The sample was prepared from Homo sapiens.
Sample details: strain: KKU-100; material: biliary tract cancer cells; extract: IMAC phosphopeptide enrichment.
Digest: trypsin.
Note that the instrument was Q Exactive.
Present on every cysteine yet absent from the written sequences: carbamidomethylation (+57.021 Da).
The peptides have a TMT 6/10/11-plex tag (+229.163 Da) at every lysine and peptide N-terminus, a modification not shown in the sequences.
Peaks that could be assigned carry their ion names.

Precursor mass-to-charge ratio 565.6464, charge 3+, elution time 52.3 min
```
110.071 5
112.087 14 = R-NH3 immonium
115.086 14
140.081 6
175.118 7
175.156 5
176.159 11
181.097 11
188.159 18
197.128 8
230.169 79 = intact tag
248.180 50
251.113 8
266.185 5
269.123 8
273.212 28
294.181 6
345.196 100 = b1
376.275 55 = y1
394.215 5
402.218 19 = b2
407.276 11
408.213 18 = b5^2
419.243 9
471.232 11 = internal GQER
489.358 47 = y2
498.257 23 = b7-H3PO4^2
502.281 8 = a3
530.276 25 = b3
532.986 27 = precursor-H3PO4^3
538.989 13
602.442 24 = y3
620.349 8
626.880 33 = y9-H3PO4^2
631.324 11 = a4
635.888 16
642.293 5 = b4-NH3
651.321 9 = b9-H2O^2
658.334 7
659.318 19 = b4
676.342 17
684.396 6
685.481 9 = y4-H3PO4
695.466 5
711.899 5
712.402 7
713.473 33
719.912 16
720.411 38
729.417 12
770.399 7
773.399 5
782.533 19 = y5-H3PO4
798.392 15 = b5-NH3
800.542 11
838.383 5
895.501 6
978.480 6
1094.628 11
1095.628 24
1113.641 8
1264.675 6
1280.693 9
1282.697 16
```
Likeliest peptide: DGQERPT[Phospho]ILK (prob. 99%)
Mass error: +0.2 ppm | Intensity explained: 53% | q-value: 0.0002 | Protein: Organic cation/carnitine transporter 2 (SLC22A5, O76082) | Organism: Homo sapiens | Order taken from the database: P6-T7